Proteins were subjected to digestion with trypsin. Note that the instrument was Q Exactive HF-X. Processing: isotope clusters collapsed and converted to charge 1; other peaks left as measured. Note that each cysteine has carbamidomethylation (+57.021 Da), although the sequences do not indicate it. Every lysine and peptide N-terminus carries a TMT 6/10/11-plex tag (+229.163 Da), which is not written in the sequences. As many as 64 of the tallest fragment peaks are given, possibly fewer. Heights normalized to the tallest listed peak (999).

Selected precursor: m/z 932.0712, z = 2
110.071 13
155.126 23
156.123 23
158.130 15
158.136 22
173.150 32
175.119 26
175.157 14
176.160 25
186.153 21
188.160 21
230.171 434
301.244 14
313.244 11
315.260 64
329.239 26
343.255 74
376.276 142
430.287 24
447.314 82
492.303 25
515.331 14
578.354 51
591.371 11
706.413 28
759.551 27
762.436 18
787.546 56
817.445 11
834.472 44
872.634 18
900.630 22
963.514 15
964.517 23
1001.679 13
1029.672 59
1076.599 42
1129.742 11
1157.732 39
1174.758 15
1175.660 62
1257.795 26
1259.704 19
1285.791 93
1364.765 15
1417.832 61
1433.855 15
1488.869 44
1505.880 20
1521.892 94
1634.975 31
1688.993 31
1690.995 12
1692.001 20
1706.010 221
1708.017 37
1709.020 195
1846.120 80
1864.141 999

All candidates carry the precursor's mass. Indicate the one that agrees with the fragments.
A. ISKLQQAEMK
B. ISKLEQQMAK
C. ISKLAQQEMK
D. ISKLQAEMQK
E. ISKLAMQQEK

B fits best. Counting the matched b and y ions gives 8 for A, 15 for B, 8 for C, 8 for D and 8 for E.

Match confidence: almost certain
Annotation: tag ion 230.171 | a1 315.260 | b1 343.255 | y1 376.276 | b2 430.287 | y2 447.314 | y3 578.354 | y4 706.413 | a3 759.551 | b3 787.546 | y5-NH3 817.445 | y5 834.472 | a4 872.634 | b4 900.630 | y6 963.514 | a5 1001.679 | b5 1029.672 | y7 1076.599 | a6 1129.742 | b6 1157.732 | a7 1257.795 | b7 1285.791 | y8 1433.855